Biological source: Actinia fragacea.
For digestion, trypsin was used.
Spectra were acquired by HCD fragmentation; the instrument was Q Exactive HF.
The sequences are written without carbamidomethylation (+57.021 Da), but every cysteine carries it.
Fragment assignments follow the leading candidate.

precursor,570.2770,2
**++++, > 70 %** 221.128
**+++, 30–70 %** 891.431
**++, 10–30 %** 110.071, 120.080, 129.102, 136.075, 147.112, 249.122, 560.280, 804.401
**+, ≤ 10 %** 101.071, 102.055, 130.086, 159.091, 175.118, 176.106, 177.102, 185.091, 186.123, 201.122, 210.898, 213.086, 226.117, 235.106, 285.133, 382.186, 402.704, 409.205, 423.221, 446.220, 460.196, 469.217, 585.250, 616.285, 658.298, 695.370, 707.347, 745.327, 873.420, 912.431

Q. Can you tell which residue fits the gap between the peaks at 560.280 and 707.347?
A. Spacing 147.067 -> phenylalanine (F), residue mass 147.068.

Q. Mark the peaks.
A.
m/z 147.112: y1 +K
m/z 423.221: y3 +FE
m/z 560.280: y4 +H
m/z 707.347: y5 +F
m/z 804.401: y6 +P
m/z 402.704: y6^2+
m/z 891.431: y7 +S
m/z 446.220: y7^2+
m/z 249.122: b2 +TF
m/z 129.102: y1-H2O
m/z 130.086: y1-NH3
m/z 873.420: y7-H2O
m/z 221.128: a2
m/z 185.091: int(SP)
m/z 235.106: int(FS)
m/z 285.133: int(FH)
m/z 382.186: int(PFH)
m/z 469.217: int(SPFH)
m/z 658.298: int(PFHFE)
m/z 102.055: imm. E
m/z 110.071: imm. H
m/z 120.080: imm. F

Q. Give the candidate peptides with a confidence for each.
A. TFSPFHFEK
Reliability: very strong

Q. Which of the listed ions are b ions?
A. b2.

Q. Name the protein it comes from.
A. Ectonucleoside triphosphate diphosphohydrolase 1-like (LOC116307083, A0A6P8J528, Actinia tenebrosa), residues 150 to 158.

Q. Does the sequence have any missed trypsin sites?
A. None were missed.